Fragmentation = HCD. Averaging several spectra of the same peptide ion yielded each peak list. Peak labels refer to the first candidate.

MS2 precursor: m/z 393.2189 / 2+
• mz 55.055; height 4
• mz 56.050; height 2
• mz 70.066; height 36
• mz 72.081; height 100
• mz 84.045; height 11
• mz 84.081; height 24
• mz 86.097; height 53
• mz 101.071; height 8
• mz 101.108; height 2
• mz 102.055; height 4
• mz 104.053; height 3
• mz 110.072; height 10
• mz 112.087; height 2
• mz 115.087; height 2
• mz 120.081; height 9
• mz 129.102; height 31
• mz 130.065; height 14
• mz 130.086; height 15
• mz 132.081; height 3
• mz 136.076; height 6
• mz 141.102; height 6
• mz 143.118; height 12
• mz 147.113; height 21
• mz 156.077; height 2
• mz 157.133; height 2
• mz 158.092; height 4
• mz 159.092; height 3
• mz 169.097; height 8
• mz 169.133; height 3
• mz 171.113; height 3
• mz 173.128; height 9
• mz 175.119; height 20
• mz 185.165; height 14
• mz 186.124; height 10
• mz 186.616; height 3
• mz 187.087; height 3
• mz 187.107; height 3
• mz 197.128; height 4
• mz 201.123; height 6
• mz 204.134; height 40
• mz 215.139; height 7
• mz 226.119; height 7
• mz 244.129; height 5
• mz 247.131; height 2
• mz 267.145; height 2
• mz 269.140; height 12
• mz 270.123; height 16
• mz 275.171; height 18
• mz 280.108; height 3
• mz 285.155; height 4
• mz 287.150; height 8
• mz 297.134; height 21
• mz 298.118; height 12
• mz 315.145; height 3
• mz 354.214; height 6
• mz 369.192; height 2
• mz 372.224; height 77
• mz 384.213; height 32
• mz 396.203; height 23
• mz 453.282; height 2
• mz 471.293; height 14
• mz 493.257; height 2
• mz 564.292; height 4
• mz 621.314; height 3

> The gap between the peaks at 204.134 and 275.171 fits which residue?
The spacing of 71.037 matches alanine (A), whose residue mass is 71.037.

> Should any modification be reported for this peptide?
No, there is none to report.

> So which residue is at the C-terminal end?
Lysine [K].

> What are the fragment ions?
147.113  y(1)
204.134  y(2)
275.171  y(3)
372.224  y(4)
186.616  y(4)^2
471.293  y(5)
315.145  b(2)
129.102  y(1)-H2O
130.086  y(1)-NH3
186.124  y(2)-H2O
187.107  y(2)-NH3
354.214  y(4)-H2O
297.134  b(2)-H2O
298.118  b(2)-NH3
396.203  b(3)-H2O
493.257  b(4)-H2O
564.292  b(5)-H2O
621.314  b(6)-H2O
101.071  a(1)
287.150  a(2)
384.213  precursor-H2O^2
141.102  int(PA-CO)
169.097  int(PA)
169.133  int(VP-CO)
197.128  int(VP)
226.119  int(PAG)
70.066  imm P
72.081  imm V
84.045  imm Q-NH3
84.081  imm K-NH3
101.108  imm K
159.092  imm W

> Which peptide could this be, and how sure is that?
QWVPAGK
Match confidence: 99%

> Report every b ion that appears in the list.
b2.